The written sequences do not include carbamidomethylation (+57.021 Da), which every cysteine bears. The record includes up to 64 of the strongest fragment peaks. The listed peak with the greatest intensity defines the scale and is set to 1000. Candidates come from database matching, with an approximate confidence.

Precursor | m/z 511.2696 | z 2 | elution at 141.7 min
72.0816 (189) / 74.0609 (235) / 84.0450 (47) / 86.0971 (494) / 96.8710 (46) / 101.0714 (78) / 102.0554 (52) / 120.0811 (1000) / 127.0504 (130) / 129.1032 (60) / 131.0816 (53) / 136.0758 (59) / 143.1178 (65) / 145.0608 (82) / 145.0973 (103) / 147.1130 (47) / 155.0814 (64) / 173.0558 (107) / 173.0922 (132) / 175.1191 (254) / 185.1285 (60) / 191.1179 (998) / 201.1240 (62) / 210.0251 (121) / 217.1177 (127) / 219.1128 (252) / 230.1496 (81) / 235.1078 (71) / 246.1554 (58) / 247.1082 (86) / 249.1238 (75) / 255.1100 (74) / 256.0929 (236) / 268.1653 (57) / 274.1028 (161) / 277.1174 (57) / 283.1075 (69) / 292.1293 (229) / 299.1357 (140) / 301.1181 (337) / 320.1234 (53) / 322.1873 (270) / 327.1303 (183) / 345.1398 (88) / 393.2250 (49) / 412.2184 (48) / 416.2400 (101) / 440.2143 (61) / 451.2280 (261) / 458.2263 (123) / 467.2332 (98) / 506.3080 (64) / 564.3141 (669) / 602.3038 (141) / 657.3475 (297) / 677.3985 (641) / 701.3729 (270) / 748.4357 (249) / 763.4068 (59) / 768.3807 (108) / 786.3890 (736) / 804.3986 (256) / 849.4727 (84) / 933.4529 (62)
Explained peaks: 175.1191 = y1 +R, 322.1873 = y2 +F, 451.2280 = y3 +E, 564.3141 = y4 +L, 677.3985 = y5 +L, 748.4357 = y6 +A, 173.0558 = b2 +GD, 274.1028 = b3 +T, 345.1398 = b4 +A, 458.2263 = b5 +L, 416.2400 = y7-H2O 2+, 256.0929 = b3-H2O, 327.1303 = b4-H2O, 440.2143 = b5-H2O, 145.0608 = a2, 145.0973 = int. TA-CO, 155.0814 = int. TA-H2O, 173.0922 = int. TA, 185.1285 = int. AL, 249.1238 = int. EF-CO, 277.1174 = int. EF, 74.0609 = imm(T), 84.0450 = imm(E-H2O), 86.0971 = imm(L/I), 102.0554 = imm(E), 120.0811 = imm(F)
Likeliest peptide: GDTALLEFR
Match probability: 99%
Alternative assignments: -
Mods: none
Formula: C45H72N12O15
Theoretical neutral mass: 1020.5240 Da
Error: +0.6 ppm
Cleavage: one end was not made by the enzyme
Order not shown by the fragments: G1-D2

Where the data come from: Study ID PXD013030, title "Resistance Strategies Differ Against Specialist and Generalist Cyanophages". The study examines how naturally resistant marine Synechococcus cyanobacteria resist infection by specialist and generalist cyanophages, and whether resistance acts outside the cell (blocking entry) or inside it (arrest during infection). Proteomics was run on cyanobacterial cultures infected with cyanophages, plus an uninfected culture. Experimental condition: organism: Synechococcus; treatment: cyanophage infection. The proteins underwent trypsin digestion. Recorded with HCD fragmentation (instrument: Q Exactive).